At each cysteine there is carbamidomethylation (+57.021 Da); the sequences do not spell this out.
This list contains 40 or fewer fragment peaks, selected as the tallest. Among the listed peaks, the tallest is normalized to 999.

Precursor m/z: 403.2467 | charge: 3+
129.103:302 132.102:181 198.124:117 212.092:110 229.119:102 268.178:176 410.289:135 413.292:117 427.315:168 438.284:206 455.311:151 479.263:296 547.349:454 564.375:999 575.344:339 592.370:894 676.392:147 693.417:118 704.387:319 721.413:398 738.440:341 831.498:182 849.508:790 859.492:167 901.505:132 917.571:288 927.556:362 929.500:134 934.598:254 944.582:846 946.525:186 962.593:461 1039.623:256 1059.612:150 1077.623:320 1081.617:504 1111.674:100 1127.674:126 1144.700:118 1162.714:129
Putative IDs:
#1 KRVAHEKINL, almost certain
PTMs: none | Molecular formula: C53H94N18O14 | Calculated mass: 1206.7197 Da | Intensity explained: 58% | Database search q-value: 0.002 | Protein match: Large ribosomal subunit protein uL3 (rpl-3, P50880) | Position in protein: 353-362 | Protein's organism: Caenorhabditis elegans | Measured neutral mass: 1206.718 Da | Termini: one end was not made by the enzyme | Order taken from the database: K1-A4
Peak assignments:
m/z 564.375: a5
m/z 592.370: b5
m/z 944.582: b8-H2O
m/z 849.508: b7
m/z 962.593: b8
m/z 721.413: b6
m/z 575.344: b5-NH3
m/z 704.387: b6-NH3
m/z 934.598: a8
m/z 438.284: b4-NH3
m/z 831.498: b7-H2O
m/z 132.102: y1
m/z 268.178: b2-NH3
m/z 427.315: a4
m/z 455.311: b4
m/z 1059.612: b9-NH3
m/z 693.417: a6
m/z 229.119: y2-NH3

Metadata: The sample analysed here came from Caenorhabditis elegans. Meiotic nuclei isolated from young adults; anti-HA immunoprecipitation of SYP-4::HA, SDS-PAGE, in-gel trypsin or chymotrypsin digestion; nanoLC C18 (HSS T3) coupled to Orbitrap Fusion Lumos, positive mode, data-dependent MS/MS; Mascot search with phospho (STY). Sample details: strain: syp-4::ha(ie29); gfp::cosa-1(meIs8); genotype: HA-tagged SYP-4, GFP-tagged COSA-1; material: meiotic nuclei from germline; time: young adult (48 hours after L1); medium: peptone-enriched nematode growth medium with E. coli OP50; treatment: bait: anti-HA antibody (SYP-4::HA); extract: anti-HA immunoprecipitation, in-gel digestion. The protease here was chymotrypsin.